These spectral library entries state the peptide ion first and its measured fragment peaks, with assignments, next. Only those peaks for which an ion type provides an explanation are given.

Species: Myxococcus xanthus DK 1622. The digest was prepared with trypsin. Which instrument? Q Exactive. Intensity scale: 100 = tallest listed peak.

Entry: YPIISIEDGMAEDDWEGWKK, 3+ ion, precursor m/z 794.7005
173.129 40 = int IS-CO
183.149 100 = int PI-CO
201.087 21 = int AE
201.124 39 = int IS
203.085 33 = int MA
211.144 89 = int PI
233.129 73 = a2+
261.125 94 = b2+
275.208 43 = y2+
324.228 33 = int PII
374.208 65 = b3+
411.261 15 = int PIIS
417.221 17 = y6++
474.732 15 = y7++
487.293 23 = b4+
518.310 63 = y4+
632.285 26 = y10++
647.354 39 = y5+
726.311 23 = y12++
740.348 14 = y19+++
783.833 23 = y13++
833.432 61 = y6+
848.348 31 = y14++
904.891 21 = y15++
988.496 50 = b9+
1004.952 58 = y17++
1061.493 22 = y18++
1063.490 61 = y8+
1119.542 16 = b10+
1174.511 18 = y9-H2O+
1192.527 75 = y9+
1263.568 96 = y10+
1451.621 39 = y12+
1566.658 31 = y13+
1695.702 23 = y14+
Probability: 99%